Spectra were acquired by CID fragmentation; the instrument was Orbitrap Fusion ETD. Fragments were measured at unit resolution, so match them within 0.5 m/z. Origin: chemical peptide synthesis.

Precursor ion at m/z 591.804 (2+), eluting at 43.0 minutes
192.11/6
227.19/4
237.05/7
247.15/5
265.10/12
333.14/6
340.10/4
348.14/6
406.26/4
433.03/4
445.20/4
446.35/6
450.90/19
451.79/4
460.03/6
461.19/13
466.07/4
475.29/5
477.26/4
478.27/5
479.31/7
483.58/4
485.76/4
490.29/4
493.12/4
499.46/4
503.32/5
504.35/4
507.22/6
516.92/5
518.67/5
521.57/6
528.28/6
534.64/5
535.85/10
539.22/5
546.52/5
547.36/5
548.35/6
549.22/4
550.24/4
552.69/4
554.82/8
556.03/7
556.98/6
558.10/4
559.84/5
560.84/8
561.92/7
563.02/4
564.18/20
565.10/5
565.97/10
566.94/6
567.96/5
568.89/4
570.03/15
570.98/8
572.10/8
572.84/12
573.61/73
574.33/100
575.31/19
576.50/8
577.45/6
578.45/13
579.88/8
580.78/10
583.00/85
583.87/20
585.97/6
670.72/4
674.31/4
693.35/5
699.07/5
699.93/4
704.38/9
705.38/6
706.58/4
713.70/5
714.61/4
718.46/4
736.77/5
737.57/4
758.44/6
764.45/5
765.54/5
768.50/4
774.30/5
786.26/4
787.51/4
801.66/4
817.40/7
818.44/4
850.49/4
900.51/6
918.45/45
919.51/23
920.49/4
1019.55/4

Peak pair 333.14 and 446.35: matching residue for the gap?
The gap equals 113.21 and corresponds to leucine or isoleucine (L/I), which has a residue mass of 113.08.

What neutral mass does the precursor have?
The expression (m/z − 1.00728) × 2 evaluates to 1181.593 Da.

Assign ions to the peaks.
333.14 y2+ +WK
446.35 y3+ +L
704.38 y5+ +EE
817.40 y6+ +L
918.45 y7+ +T
1019.55 y8+ +T
265.10 b2+ +YT
479.31 b4+ +TL
850.49 b7+ +EEL
900.51 y7-H2O+
450.90 y7-H2O++
247.15 b2-H2O+
348.14 b3-H2O+
461.19 b4-H2O+
237.05 a2+
583.00 p-H2O++
818.44 y6+ M+1
919.51 y7+ M+1

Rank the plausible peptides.
YTTLEELWK, probability 99%

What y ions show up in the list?
y2, y3, y5, y6, y7 and y8.

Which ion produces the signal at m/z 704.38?
m/z 704.38 is identified as y5+, representing the last 5 residues (EELWK), charge 1+.

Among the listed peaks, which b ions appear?
b2, b4 and b7.